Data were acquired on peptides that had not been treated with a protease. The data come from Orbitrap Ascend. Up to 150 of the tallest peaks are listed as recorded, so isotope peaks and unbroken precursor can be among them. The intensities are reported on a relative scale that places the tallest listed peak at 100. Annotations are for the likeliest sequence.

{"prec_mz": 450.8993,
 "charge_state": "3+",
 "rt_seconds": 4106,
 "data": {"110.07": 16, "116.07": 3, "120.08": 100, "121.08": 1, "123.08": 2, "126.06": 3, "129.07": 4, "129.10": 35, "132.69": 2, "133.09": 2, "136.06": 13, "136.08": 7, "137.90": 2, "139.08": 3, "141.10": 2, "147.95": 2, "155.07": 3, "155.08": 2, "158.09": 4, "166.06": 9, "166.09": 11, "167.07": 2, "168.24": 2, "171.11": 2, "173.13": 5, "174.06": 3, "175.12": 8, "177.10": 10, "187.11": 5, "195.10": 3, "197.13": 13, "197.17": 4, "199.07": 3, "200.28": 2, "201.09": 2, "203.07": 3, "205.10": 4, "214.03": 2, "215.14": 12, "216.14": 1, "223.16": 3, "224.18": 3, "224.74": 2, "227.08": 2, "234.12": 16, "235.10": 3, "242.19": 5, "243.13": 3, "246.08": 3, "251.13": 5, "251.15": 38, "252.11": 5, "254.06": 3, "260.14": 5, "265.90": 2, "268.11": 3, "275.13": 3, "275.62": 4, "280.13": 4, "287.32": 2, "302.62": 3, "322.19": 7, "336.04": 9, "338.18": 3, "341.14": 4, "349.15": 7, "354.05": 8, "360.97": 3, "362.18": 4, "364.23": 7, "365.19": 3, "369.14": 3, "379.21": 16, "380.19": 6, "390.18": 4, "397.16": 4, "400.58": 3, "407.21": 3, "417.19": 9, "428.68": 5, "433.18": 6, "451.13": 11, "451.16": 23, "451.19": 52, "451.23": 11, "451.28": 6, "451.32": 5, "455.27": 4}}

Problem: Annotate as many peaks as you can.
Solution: 166.09 y(1) +F, 280.13 y(2) +N, 417.19 y(3) +H, 251.15 b(2) +IH, 380.19 b(3) +E, 362.18 b(3)-18, 223.16 a(2), 364.23 ILH internal, 365.19 LHN internal, 110.07 H immonium, 120.08 F immonium, 121.08 F immonium+i

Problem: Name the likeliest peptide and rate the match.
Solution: IHEQEAILHNF
Match confidence: good, 95%